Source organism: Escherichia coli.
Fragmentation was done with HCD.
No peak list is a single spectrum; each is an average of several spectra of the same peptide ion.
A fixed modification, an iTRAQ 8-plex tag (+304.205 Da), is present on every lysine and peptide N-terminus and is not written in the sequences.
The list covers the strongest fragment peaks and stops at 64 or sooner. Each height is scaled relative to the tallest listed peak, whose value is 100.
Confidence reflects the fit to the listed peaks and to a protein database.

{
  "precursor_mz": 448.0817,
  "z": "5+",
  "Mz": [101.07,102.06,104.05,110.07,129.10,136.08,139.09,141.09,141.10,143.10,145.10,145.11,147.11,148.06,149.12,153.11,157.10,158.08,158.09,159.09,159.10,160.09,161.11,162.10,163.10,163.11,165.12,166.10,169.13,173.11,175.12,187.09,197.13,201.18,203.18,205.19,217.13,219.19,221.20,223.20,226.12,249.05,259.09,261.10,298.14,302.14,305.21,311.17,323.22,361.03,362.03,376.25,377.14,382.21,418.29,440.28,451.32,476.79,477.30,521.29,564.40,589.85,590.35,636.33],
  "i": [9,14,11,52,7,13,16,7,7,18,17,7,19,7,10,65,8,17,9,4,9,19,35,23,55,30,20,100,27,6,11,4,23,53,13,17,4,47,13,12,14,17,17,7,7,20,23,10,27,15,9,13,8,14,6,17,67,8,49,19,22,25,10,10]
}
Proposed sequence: TDKPQPVNALLK (90%)
Modified residues: only the fixed ones; Calculated monoisotopic mass: 2235.3719 Da; Backbone bonds with an ion: 5 of 11
What each peak is: 101.07 [imm(Q)] | 305.21 [tag ion] | 451.32 [y1] | 477.30 [b3^2] | 521.29 [b2] | 564.40 [y2] | 589.85 [b5^2] | 590.35 [b5^2 isotope]